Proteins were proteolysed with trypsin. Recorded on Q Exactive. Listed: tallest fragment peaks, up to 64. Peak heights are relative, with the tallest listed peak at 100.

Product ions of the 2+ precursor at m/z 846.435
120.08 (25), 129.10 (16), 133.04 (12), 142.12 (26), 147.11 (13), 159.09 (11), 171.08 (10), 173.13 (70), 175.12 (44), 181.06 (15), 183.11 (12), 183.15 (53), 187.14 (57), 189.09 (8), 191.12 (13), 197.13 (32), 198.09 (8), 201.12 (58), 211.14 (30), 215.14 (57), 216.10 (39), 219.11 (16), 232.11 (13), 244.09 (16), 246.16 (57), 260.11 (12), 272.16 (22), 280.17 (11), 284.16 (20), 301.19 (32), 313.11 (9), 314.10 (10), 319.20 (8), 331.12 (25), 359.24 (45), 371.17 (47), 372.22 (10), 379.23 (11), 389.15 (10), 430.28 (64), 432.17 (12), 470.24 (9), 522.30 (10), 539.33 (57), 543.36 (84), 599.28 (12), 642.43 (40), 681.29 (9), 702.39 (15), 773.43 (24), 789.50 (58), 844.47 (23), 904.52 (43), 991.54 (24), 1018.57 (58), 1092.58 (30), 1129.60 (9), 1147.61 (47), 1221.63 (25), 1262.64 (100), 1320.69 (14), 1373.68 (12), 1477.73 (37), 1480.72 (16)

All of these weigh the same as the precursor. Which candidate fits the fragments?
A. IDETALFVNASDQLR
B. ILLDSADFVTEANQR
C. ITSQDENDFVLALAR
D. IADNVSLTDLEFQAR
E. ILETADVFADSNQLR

Final answer: C, ITSQDENDFVLALAR. Looking at matched b and y ions, we get 1 for A, 1 for B, 13 for C, 3 for D and 1 for E.

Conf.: 0.99
Fragment annotation:
1262.64 y11
543.36 y5
430.28 y4
789.50 y7
1018.57 y9
187.14 a2
215.14 b2
246.16 y2
1147.61 y10
359.24 y3
175.12 y1
904.52 y8
642.43 y6
216.10 int(SQ)
1477.73 y13
197.13 b2-H2O
120.08 imm F
331.12 int(SQD)
284.16 b3-H2O
244.09 int(QD)
432.17 int(TSQD)
1373.68 y12-NH3
171.08 int(TS-H2O)
1129.60 y10-H2O
313.11 int(SQD-H2O)
189.09 int(TS)
198.09 int(SQ-H2O)